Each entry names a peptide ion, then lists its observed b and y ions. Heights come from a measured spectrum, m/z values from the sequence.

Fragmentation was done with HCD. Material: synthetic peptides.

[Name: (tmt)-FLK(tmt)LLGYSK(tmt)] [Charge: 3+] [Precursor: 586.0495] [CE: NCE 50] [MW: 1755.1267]
376.276;24 = y_1
377.239;100 = b_1
424.294;30 = b_3++
463.308;36 = y_2
480.836;10 = b_4++
490.323;48 = b_2
537.378;5 = b_5++
565.889;5 = b_6++
626.371;14 = y_3
633.913;2 = y_7++
683.393;34 = y_4
690.455;30 = y_8++
796.477;20 = y_5
847.581;11 = b_3
909.561;11 = y_6
960.665;2 = b_4

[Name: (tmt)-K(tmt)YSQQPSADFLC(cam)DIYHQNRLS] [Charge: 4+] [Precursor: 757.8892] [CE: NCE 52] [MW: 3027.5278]
110.071;100 = H immonium
219.134;2 = y_2
294.218;14 = b_1++
375.235;8 = y_3
375.749;20 = b_2++
377.701;4 = y_6++
419.265;45 = b_3++
483.295;68 = b_4++
489.278;16 = y_4
547.324;89 = b_5++
587.428;28 = b_1
595.850;4 = b_6++
617.337;25 = y_5
639.366;14 = b_7++
674.885;4 = b_8++
732.398;35 = b_9++
750.491;8 = b_2
754.395;16 = y_6
837.523;8 = b_3
917.459;10 = y_7
965.582;16 = b_4
1030.543;5 = y_8
1093.641;11 = b_5
1145.570;1 = y_9

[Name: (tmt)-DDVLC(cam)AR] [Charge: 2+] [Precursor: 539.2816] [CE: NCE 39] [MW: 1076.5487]
175.119;79 = y_1
246.156;15 = y_2
345.197;25 = b_1
406.187;9 = y_3
460.224;100 = b_2
519.271;15 = y_4
559.292;93 = b_3
618.339;69 = y_5
672.377;65 = b_4
733.366;38 = y_6
832.407;24 = b_5

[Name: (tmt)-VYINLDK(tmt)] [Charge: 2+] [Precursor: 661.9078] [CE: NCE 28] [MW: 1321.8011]
329.239;70 = b_1
376.276;100 = y_1
491.303;14 = y_2
492.302;32 = b_2
604.387;9 = y_3
605.386;24 = b_3
718.430;22 = y_4
719.429;17 = b_4
831.514;10 = y_5
832.513;10 = b_5
947.540;25 = b_6
994.577;24 = y_6

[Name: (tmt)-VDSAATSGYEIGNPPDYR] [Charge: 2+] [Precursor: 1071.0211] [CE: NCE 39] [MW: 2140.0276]
175.119;15 = y_1
329.239;13 = b_1
338.182;100 = y_2
444.266;33 = b_2
453.209;2 = y_3
531.298;13 = b_3
550.262;2 = y_4
602.335;14 = b_4
647.315;23 = y_5
673.372;14 = b_5
761.358;3 = y_6
774.419;7 = b_6
818.379;4 = y_7
861.452;5 = b_7
918.473;6 = b_8
931.463;7 = y_8
1081.536;5 = b_9
1210.579;11 = b_10
1280.591;4 = y_11
1323.663;3 = b_11
1367.623;3 = y_12
1468.670;3 = y_13
1494.727;4 = b_13
1539.707;3 = y_14
1697.777;4 = y_16

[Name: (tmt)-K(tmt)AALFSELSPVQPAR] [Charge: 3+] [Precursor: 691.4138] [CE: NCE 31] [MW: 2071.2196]
175.119;15 = y_1
294.218;6 = b_1++
329.736;11 = b_2++
334.198;17 = y_6++
343.209;19 = y_3
365.255;43 = b_3++
377.714;6 = y_7++
421.797;58 = b_4++
471.267;8 = y_4
495.331;50 = b_5++
538.847;30 = b_6++
570.336;5 = y_5
587.428;3 = b_1
603.368;100 = b_7++
658.465;2 = b_2
659.910;79 = b_8++
667.389;68 = y_6
703.426;64 = b_9++
729.502;5 = b_3
751.953;2 = b_10++
754.421;56 = y_7
801.487;10 = b_11++
842.586;7 = b_4
865.516;12 = b_12++
867.505;28 = y_8
949.561;4 = b_14++
989.655;4 = b_5
996.547;12 = y_9
1076.687;2 = b_6
1083.579;26 = y_10
1205.729;6 = b_7
1230.648;17 = y_11
1318.813;4 = b_8
1343.732;7 = y_12
1405.846;6 = b_9
1414.769;3 = y_13
1485.806;2 = y_14

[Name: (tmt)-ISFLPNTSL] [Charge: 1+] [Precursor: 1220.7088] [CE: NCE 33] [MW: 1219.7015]
343.254;18 = b_1
430.286;26 = b_2
531.277;15 = y_5
577.355;84 = b_3
644.361;4 = y_6
690.439;100 = b_4
787.492;2 = b_5
901.534;6 = b_6
1002.582;5 = b_7
1089.614;3 = b_8

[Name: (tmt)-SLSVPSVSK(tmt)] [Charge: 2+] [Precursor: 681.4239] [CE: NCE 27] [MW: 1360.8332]
317.202;11 = b_1
373.734;1 = y_5++
376.276;9 = y_1
430.286;16 = b_2
463.308;11 = y_2
517.318;20 = b_3
562.376;3 = y_3
616.387;83 = b_4
649.408;4 = y_4
746.461;100 = y_5
800.472;2 = b_6
845.529;6 = y_6
899.540;4 = b_7
932.561;10 = y_7
986.572;3 = b_8
1045.646;5 = y_8

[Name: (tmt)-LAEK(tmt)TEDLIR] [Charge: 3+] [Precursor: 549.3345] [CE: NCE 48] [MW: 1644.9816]
175.119;100 = y_1
288.203;10 = y_2
343.254;26 = b_1
401.287;71 = y_3
414.291;18 = b_2
450.800;14 = b_4++
501.323;6 = b_5++
516.314;14 = y_4
552.335;7 = y_7++
565.845;10 = b_6++
623.358;76 = b_7++
645.357;5 = y_5
652.375;6 = y_9++
679.900;1 = b_8++
736.442;2 = b_9++

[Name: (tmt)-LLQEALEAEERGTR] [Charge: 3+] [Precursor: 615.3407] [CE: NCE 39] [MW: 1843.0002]
175.119;72 = y_1
245.148;66 = y_4++
276.167;7 = y_2
309.670;100 = y_5++
333.188;41 = y_3
343.254;72 = b_1
374.191;4 = y_6++
409.709;88 = y_7++
456.338;62 = b_2
474.231;6 = y_8++
489.289;10 = y_4
530.773;6 = y_9++
566.291;35 = y_10++
584.397;57 = b_3
618.332;8 = y_5
630.813;7 = y_11++
694.842;10 = y_12++
713.440;65 = b_4
747.374;3 = y_6
751.384;23 = y_13++
784.477;54 = b_5
784.928;2 = b_12++
818.411;8 = y_7
835.452;12 = b_13++
897.561;13 = b_6
947.454;4 = y_8
1026.603;11 = b_7
1060.538;2 = y_9
1097.640;3 = b_8
1131.575;2 = y_10
1226.683;3 = b_9
1260.618;1 = y_11
1355.726;2 = b_10